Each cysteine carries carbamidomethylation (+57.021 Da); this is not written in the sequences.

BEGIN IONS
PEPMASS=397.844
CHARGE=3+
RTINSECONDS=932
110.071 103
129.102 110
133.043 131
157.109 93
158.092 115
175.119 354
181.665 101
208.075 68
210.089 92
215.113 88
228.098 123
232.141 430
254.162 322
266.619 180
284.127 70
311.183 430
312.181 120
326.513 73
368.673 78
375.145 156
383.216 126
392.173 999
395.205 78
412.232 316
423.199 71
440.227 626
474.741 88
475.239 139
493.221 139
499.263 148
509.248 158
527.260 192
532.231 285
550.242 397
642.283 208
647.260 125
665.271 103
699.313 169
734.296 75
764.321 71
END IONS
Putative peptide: RPGESDGTCGR
Chance of being right: 0.99
Molecular formula: C44H74N18O19S
Monoisotopic mass: 1190.5098 Da
Source protein: Glucanase (celA1, Q79G13)
Residues: 348-358
Taxon: Mycobacterium tuberculosis
Marked peaks: y3 392.173; b4 440.227; b3 311.183; y2 232.141; y5 550.242; y1 175.119; b2 254.162; a4 412.232; y5-H2O 532.231; b6 642.283; b5 527.260; y5-H2O++ 266.619; b7 699.313; b5-H2O 509.248; y3-NH3 375.145; a5 499.263; y4 493.221; imm(C(cam)) 133.043; y6-H2O 647.260; y1-NH3 158.092; y6 665.271; y1-H2O 157.109; y2-NH3 215.113; y7-H2O 734.296; b4-NH3 423.199; int(PGE) 284.127

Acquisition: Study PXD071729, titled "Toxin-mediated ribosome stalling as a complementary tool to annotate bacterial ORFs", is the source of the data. Taxon: Mycobacterium tuberculosis H37Rv. The proteins were cleaved with trypsin. Mass spectrometer used: Orbitrap Eclipse.